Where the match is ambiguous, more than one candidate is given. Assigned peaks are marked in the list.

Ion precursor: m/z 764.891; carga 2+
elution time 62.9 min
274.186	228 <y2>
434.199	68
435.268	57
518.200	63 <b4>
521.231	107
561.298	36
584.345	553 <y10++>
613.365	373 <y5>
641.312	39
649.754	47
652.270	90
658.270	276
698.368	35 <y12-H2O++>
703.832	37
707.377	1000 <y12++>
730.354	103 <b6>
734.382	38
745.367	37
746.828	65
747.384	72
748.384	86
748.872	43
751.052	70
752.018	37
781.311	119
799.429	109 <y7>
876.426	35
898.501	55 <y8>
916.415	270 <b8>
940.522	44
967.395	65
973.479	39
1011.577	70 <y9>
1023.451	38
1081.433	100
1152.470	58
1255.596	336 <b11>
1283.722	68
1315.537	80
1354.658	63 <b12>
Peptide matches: {"DMDRLVGQ[Deamidated]PIQ[Deamidated]VR": "98%"}
Molecular formula: C64H109N19O22S
Calculated mass: 1527.7715 Da
Bonds covered: 8 of 12
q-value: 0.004
Residues the ladder does not order: M2-D3, G7-Q8, P9-Q11

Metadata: The enzyme used for digestion was trypsin. Precursors were fragmented using CID; instrument: LTQ Orbitrap Velos.